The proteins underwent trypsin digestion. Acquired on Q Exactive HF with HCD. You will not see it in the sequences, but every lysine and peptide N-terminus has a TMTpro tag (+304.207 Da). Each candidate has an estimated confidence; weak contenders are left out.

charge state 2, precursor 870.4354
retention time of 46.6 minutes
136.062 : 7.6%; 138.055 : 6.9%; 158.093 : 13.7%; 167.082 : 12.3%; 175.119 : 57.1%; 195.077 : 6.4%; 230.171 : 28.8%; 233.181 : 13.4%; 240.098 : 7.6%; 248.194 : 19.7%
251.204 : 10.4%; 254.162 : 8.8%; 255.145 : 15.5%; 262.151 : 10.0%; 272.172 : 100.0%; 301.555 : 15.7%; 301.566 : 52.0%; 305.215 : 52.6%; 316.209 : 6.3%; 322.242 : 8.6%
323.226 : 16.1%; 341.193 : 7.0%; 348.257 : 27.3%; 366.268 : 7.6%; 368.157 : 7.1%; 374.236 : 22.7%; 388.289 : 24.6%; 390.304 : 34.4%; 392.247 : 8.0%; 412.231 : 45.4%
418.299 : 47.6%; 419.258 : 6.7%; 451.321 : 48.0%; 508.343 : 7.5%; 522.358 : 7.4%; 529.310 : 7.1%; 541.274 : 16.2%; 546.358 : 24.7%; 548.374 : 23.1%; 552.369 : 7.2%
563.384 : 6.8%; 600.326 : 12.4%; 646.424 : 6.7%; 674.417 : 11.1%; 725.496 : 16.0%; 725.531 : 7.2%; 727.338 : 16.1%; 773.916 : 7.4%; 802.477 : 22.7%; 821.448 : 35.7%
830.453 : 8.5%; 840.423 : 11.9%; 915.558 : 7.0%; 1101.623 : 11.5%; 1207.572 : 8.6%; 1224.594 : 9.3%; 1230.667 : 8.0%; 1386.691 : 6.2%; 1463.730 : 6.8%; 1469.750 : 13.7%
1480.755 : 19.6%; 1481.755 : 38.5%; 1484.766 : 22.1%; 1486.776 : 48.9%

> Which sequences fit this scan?
IQQQLGEEAS[+79.9663]PR (prob. 0.99)

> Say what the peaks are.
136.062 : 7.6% unknown; 138.055 : 6.9% unknown; 158.093 : 13.7% y1-NH3; 167.082 : 12.3% unknown; 175.119 : 57.1% y1; 195.077 : 6.4% unknown; 230.171 : 28.8% unknown; 233.181 : 13.4% unknown; 240.098 : 7.6% unknown; 248.194 : 19.7% unknown
251.204 : 10.4% unknown; 254.162 : 8.8% y2-H2O; 255.145 : 15.5% y2-NH3; 262.151 : 10.0% unknown; 272.172 : 100.0% y2; 301.555 : 15.7% unknown; 301.566 : 52.0% unknown; 305.215 : 52.6% whole tag; 316.209 : 6.3% unknown; 322.242 : 8.6% unknown
323.226 : 16.1% unknown; 341.193 : 7.0% y3-H3PO4; 348.257 : 27.3% unknown; 366.268 : 7.6% unknown; 368.157 : 7.1% unknown; 374.236 : 22.7% unknown; 388.289 : 24.6% unknown; 390.304 : 34.4% a1; 392.247 : 8.0% unknown; 412.231 : 45.4% y4-H3PO4
418.299 : 47.6% b1; 419.258 : 6.7% unknown; 451.321 : 48.0% unknown; 508.343 : 7.5% unknown; 522.358 : 7.4% unknown; 529.310 : 7.1% unknown; 541.274 : 16.2% y5-H3PO4; 546.358 : 24.7% b2; 548.374 : 23.1% unknown; 552.369 : 7.2% unknown
563.384 : 6.8% unknown; 600.326 : 12.4% unknown; 646.424 : 6.7% a3; 674.417 : 11.1% b3; 725.496 : 16.0% unknown; 725.531 : 7.2% unknown; 727.338 : 16.1% y7-H3PO4; 773.916 : 7.4% unknown; 802.477 : 22.7% b4; 821.448 : 35.7% p-H3PO4++
830.453 : 8.5% unknown; 840.423 : 11.9% y8-H3PO4; 915.558 : 7.0% b5; 1101.623 : 11.5% b7; 1207.572 : 8.6% unknown; 1224.594 : 9.3% y11-H3PO4; 1230.667 : 8.0% b8; 1386.691 : 6.2% unknown; 1463.730 : 6.8% unknown; 1469.750 : 13.7% unknown
1480.755 : 19.6% unknown; 1481.755 : 38.5% unknown; 1484.766 : 22.1% unknown; 1486.776 : 48.9% unknown

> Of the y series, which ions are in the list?
y1 and y2.